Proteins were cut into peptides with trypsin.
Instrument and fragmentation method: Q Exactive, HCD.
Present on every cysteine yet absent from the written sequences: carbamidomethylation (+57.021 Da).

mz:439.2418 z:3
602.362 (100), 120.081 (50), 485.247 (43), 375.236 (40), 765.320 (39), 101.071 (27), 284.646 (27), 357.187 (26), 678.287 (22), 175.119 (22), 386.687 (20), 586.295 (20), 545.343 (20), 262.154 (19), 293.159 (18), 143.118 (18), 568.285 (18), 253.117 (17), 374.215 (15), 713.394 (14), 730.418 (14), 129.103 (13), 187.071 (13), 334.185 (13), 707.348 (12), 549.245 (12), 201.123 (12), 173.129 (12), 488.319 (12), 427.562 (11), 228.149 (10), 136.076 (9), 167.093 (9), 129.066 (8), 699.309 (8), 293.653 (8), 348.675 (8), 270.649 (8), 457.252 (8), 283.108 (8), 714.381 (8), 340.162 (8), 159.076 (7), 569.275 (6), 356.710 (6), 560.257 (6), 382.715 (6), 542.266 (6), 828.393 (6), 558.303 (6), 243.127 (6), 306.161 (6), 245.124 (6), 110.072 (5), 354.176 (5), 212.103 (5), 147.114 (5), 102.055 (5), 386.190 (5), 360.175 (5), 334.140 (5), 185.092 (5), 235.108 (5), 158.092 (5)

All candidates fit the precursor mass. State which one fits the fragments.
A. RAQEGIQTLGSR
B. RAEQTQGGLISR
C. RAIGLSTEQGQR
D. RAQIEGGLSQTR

B; RAEQTQGGLISR. How many b and y ions does each candidate match? 6 for A, 15 for B, 2 for C and 2 for D.

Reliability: 99%
Peak assignments: 602.36 -> y6, 485.25 -> b4, 375.24 -> y3, 101.07 -> immonium Q, 284.65 -> b5-H2O(2+), 357.19 -> b3, 175.12 -> y1, 586.30 -> b5, 545.34 -> y5, 262.15 -> y2, 568.29 -> b5-H2O, 713.39 -> y7-NH3, 730.42 -> y7, 201.12 -> internal-IS, 173.13 -> internal-IS-CO, 488.32 -> y4, 228.15 -> b2, 293.65 -> b5(2+), 348.68 -> b6-H2O(2+), 457.25 -> a4, 340.16 -> b3-NH3, 569.28 -> b5-NH3, 356.71 -> y7-H2O(2+), 828.39 -> b8, 558.30 -> a5, 243.13 -> b4(2+), 245.12 -> y2-NH3, 102.06 -> immonium E, 386.19 -> b7(2+), 158.09 -> y1-NH3